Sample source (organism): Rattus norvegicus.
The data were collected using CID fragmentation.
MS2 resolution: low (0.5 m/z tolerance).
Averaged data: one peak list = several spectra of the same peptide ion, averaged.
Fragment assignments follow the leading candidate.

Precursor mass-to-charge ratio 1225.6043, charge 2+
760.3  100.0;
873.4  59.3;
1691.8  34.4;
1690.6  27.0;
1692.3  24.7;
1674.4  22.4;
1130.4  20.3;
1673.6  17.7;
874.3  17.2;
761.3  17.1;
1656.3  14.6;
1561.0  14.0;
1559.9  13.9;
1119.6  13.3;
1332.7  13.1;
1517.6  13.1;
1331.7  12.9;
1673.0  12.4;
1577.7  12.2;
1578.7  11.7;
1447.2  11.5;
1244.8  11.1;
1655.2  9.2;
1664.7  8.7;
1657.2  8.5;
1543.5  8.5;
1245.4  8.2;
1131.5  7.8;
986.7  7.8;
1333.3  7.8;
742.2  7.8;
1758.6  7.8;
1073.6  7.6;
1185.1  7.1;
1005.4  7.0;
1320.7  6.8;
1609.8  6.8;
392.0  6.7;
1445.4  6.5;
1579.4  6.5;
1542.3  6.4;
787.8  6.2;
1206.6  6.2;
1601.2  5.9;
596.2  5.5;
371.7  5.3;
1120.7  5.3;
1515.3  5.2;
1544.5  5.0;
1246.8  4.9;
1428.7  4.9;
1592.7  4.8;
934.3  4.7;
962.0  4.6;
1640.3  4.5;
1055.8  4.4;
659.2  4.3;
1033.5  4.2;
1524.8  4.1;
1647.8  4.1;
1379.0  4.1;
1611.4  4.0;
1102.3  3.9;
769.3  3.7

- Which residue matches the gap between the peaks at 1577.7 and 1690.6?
  The residue mass of leucine or isoleucine (L/I) is 113.1, which matches the gap of 112.9.

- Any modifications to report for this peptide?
  Yes. On the peptide: oxidation on M5 and oxidation on M8.

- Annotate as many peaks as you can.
  m/z 392.0: y(4)
m/z 760.3: y(8)
m/z 873.4: y(9) +L
m/z 986.7: y(10) +I
m/z 1073.6: y(11) +S
m/z 1130.4: y(12) +G
m/z 1244.8: y(13) +N
m/z 1331.7: y(14) +S
m/z 659.2: b(6)
m/z 934.3: b(8) +QM(ox)
m/z 1005.4: b(9) +A
m/z 1119.6: b(10) +N
m/z 1206.6: b(11) +S
m/z 1320.7: b(12) +N
m/z 1577.7: b(15) +GSI
m/z 1690.6: b(16) +L
m/z 1428.7: y(15)-NH3
m/z 769.3: b(7)-H2O
m/z 1102.3: b(10)-NH3
m/z 1673.6: b(16)-NH3
m/z 761.3: y(8) 13C
m/z 874.3: y(9) 13C
m/z 1120.7: b(10) 13C
m/z 1131.5: y(12) 13C
m/z 1332.7: y(14) 13C
m/z 1578.7: b(15) 13C
m/z 1674.4: b(16)-NH3 13C

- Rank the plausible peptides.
  AAQLM(ox)QQM(ox)ANSNGSILPSALSASK (0.99)

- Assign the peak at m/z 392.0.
  For m/z 392.0, the assignment is y(4): the last 4 residues (SASK), charge 1+.

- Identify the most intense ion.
  The peak at m/z 760.3 belongs to y(8), i.e. the last 8 residues (PSALSASK), charge 1+.

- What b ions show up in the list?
  b6, b8, b9, b10, b11, b12, b15 and b16.